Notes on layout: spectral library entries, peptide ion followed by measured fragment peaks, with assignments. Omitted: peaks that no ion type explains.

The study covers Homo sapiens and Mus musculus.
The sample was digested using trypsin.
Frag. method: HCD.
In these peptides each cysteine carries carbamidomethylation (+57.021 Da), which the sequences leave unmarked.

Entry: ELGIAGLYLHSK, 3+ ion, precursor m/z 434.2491
110.07 53 H immonium
129.10 66 y1-H2O
130.09 22 y1-NH3
136.08 100 Y immonium
147.11 43 y1
215.14 61 a2
225.12 26 b2-H2O
234.14 12 y2
242.15 17 int(GIA)
324.18 11 y5^2+
371.20 33 y3
409.23 28 y7^2+
444.75 20 y8^2+
484.29 30 y4
647.35 64 y5
760.43 10 y6
817.45 31 b8
888.50 39 y8
Chance of being right: 0.90

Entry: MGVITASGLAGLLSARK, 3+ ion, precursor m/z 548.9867
129.10 100 y1-H2O
130.09 39 y1-NH3
147.11 59 y1
189.07 76 b2
242.15 14 int(GLA)
288.14 57 b3
461.28 33 y4
536.83 25 y11^2+
572.34 37 y12^2+
574.37 22 y5
622.87 87 y13^2+
679.41 34 y14^2+
744.47 74 y7
757.46 29 y16^2+
815.52 90 y8
985.62 30 y10
1072.64 40 y11
1143.69 22 y12
1244.73 15 y13
Chance of being right: 0.99

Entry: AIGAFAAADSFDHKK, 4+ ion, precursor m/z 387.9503
110.07 22 H immonium
115.09 27 int(AA-CO)
120.08 100 F immonium
129.10 24 y1-H2O
143.08 17 int(AA)
147.11 21 y1
157.13 42 a2
185.13 16 b2
242.15 15 b3
372.69 15 y6-NH3^2+
381.20 25 y6^2+
412.27 25 y3
429.70 15 y7-H2O^2+
438.71 22 y7^2+
465.23 16 y8-H2O^2+
474.23 22 y8^2+
509.75 19 y9^2+
876.41 24 y7
947.45 17 y8
Chance of being right: 0.99

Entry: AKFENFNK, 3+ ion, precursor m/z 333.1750
120.08 88 F immonium
129.10 100 y1-H2O
130.09 14 y1-NH3
147.11 17 y1
165.10 2 b3-H2O^2+
200.14 8 b2
204.62 2 y3^2+
234.12 3 int(NF-CO)
244.13 8 y2-NH3
249.12 8 int(FE-CO)
261.16 22 y2
262.12 4 int(NF)
276.17 8 int(KF)
277.12 4 int(FE)
329.20 3 b3-H2O
347.21 4 b3
408.23 9 y3
455.23 3 y7-NH3^2+
463.74 2 y7^2+
476.25 4 b4
505.24 3 y4-NH3
522.27 4 y4
634.29 3 y5-NH3
651.31 4 y5
781.35 5 y6-NH3
798.38 2 y6
Chance of being right: 0.99